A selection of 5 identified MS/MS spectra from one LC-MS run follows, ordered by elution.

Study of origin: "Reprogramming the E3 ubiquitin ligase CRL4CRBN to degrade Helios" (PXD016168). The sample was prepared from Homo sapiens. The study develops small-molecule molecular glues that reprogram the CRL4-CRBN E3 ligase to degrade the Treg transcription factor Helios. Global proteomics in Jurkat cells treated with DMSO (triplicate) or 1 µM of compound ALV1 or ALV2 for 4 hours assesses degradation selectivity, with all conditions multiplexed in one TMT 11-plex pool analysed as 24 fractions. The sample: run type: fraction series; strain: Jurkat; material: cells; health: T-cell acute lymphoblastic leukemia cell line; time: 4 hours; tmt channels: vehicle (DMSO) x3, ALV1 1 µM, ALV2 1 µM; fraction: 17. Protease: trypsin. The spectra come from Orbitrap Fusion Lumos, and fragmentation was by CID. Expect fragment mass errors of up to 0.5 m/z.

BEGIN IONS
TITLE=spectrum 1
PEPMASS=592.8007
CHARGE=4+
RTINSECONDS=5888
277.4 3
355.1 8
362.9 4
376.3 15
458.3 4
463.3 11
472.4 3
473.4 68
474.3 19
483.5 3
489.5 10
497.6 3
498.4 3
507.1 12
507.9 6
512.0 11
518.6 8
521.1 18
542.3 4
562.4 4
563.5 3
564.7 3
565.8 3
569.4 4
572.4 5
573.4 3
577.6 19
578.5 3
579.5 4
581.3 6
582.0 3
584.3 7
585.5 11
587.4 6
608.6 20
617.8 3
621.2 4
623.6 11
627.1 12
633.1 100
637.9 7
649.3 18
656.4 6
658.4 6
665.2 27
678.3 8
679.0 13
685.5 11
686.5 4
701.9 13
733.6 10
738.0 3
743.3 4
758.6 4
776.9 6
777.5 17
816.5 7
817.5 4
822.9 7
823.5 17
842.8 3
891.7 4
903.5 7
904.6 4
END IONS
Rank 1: [+229.1629]-LDNLMSHLSDC[+57.0215]EHNPK[+229.1629], 0.99
Explained intensity: 58%
Bonds covered: 11 of 15
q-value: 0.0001
Assignments: 376.3 -> y(1)+ | 473.4 -> y(2)+ | 587.4 -> y(3)+ | 608.6 -> y(8)++ | 733.6 -> y(10)++ | 489.5 -> y(10)+++ | 776.9 -> y(11)++ | 518.6 -> y(11)+++ | 458.3 -> b(2)+ | 572.4 -> b(3)+ | 685.5 -> b(4)+ | 816.5 -> b(5)+ | 903.5 -> b(6)+ | 521.1 -> b(7)++ | 577.6 -> b(8)++ | 678.3 -> b(10)++ | 633.1 -> b(14)+++ | 665.2 -> y(9)++ or b(15)+++ | 474.3 -> y(2)+ 13C | 686.5 -> b(4)+ 13C | 817.5 -> b(5)+ 13C | 904.6 -> b(6)+ 13C

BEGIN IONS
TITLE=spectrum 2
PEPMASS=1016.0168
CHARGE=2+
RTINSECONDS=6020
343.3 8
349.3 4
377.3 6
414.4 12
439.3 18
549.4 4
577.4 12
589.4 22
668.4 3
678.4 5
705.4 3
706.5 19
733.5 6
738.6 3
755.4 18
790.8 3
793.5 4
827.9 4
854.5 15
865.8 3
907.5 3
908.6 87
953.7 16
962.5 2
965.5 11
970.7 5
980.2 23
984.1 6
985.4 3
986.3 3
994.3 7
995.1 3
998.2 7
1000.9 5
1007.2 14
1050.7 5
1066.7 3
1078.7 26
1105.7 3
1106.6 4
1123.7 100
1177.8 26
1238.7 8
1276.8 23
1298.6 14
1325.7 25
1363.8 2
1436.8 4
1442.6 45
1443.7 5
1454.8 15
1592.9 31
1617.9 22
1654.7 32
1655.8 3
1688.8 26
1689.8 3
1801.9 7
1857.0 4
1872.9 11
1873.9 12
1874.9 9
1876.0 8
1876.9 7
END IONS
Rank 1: [+229.1629]-LAYESDGIVVSNDTYR, 0.99
Explained intensity: 68%
Bonds covered: 13 of 15
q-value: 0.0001
Assignments: 439.3 -> y(3)+ | 668.4 -> y(5)+ | 755.4 -> y(6)+ | 854.5 -> y(7)+ | 953.7 -> y(8)+ | 1066.7 -> y(9)+ | 1123.7 -> y(10)+ | 1238.7 -> y(11)+ | 1325.7 -> y(12)+ | 1454.8 -> y(13)+ | 1617.9 -> y(14)+ | 1688.8 -> y(15)+ | 343.3 -> b(1)+ | 414.4 -> b(2)+ | 577.4 -> b(3)+ | 706.5 -> b(4)+ | 793.5 -> b(5)+ | 908.6 -> b(6)+ | 965.5 -> b(7)+ | 1078.7 -> b(8)+ | 1177.8 -> b(9)+ | 1276.8 -> b(10)+ | 1363.8 -> b(11)+ | 1592.9 -> b(13)+ | 1857.0 -> b(15)+ | 1105.7 -> y(10)-H2O+ | 1106.6 -> y(10)-NH3+ | 1436.8 -> y(13)-H2O+ | 549.4 -> a(3)+ | 678.4 -> a(4)+ | 1050.7 -> a(8)+ | 1007.2 -> parent-H2O++ | 1689.8 -> y(15)+ 13C

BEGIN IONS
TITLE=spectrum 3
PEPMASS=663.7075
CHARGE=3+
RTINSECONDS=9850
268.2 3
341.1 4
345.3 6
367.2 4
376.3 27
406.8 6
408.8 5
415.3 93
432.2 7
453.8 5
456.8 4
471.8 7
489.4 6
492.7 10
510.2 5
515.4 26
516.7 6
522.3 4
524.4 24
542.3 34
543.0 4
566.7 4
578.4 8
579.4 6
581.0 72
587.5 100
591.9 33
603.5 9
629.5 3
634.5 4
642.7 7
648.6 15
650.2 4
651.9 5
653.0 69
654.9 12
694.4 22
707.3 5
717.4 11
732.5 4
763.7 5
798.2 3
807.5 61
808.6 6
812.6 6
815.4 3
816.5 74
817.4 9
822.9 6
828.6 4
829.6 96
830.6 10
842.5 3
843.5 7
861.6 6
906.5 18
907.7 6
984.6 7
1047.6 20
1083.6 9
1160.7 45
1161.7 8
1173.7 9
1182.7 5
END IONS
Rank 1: [+229.1629]-QESLSSWIPENIK[+229.1629], 0.99
Explained intensity: 54%
Bonds covered: 9 of 12
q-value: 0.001
Assignments: 376.3 -> y(1)+ | 489.4 -> y(2)+ | 603.5 -> y(3)+ | 732.5 -> y(4)+ | 829.6 -> y(5)+ | 415.3 -> y(5)++ | 471.8 -> y(6)++ | 651.9 -> y(9)++ | 816.5 -> y(12)++ | 861.6 -> b(6)+ | 1047.6 -> b(7)+ | 524.4 -> b(7)++ | 1160.7 -> b(8)+ | 581.0 -> b(8)++ | 629.5 -> b(9)++ | 807.5 -> b(12)++ | 812.6 -> y(5)-NH3+ | 515.4 -> b(7)-H2O++ | 830.6 -> y(5)+ 13C | 1161.7 -> b(8)+ 13C

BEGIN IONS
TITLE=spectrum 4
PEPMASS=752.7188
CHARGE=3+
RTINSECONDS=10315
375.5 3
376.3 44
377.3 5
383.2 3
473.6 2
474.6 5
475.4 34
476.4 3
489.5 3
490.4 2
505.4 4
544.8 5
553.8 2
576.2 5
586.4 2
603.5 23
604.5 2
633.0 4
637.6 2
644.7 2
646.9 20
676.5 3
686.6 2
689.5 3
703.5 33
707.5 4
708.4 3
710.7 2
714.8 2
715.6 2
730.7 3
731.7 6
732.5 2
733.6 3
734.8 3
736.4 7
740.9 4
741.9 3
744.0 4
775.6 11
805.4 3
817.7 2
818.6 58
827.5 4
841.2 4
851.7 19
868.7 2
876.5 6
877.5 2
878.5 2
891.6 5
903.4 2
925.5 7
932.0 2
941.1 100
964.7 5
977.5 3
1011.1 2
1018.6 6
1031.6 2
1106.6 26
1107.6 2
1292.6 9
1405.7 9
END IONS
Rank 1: [+229.1629]-SEDDEATEWITFQVK[+229.1629], 0.99
Explained intensity: 77%
Bonds covered: 10 of 14
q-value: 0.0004
Assignments: 376.3 -> y(1)+ | 475.4 -> y(2)+ | 603.5 -> y(3)+ | 851.7 -> y(5)+ | 964.7 -> y(6)+ | 676.5 -> b(4)+ | 805.4 -> b(5)+ | 876.5 -> b(6)+ | 977.5 -> b(7)+ | 1106.6 -> b(8)+ | 1292.6 -> b(9)+ | 646.9 -> b(9)++ | 1405.7 -> b(10)+ | 703.5 -> b(10)++ | 827.5 -> b(12)++ | 891.6 -> b(13)++ | 941.1 -> b(14)++ | 586.4 -> y(3)-NH3+ | 733.6 -> y(4)-NH3+ | 544.8 -> b(8)-H2O++ | 818.6 -> b(12)-H2O++ | 932.0 -> b(14)-H2O++ | 377.3 -> y(1)+ 13C | 476.4 -> y(2)+ 13C | 604.5 -> y(3)+ 13C | 877.5 -> b(6)+ 13C | 1107.6 -> b(8)+ 13C

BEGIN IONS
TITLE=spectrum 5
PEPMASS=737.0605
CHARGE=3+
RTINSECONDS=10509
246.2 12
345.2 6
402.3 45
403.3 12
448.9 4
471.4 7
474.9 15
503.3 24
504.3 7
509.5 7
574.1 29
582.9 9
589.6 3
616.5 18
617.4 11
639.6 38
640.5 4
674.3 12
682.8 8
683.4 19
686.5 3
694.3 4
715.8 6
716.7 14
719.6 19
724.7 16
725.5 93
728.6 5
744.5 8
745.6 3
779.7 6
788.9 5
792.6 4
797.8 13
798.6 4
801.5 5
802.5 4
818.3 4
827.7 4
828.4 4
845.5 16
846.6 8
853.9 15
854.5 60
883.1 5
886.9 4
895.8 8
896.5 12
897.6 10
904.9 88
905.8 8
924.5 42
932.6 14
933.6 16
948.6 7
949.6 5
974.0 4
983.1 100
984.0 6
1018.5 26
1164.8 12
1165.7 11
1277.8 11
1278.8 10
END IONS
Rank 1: [+229.1629]-QISQDFSELSTQLTGVAR, 0.99
Explained intensity: 45%
Bonds covered: 13 of 17
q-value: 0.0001
Assignments: 246.2 -> y(2)+ | 345.2 -> y(3)+ | 402.3 -> y(4)+ | 503.3 -> y(5)+ | 616.5 -> y(6)+ | 744.5 -> y(7)+ | 845.5 -> y(8)+ | 932.6 -> y(9)+ | 471.4 -> b(2)+ | 686.5 -> b(4)+ | 801.5 -> b(5)+ | 948.6 -> b(6)+ | 474.9 -> b(6)++ | 1164.8 -> b(8)+ | 582.9 -> b(8)++ | 639.6 -> b(9)++ | 682.8 -> b(10)++ | 797.8 -> b(12)++ | 853.9 -> b(13)++ | 904.9 -> b(14)++ | 724.7 -> b(11)-H2O++ | 1018.5 -> b(7)-NH3+ or b(17)++ | 403.3 -> y(4)+ 13C | 504.3 -> y(5)+ 13C | 745.6 -> y(7)+ 13C | 846.6 -> y(8)+ 13C | 949.6 -> b(6)+ 13C | 1165.7 -> b(8)+ 13C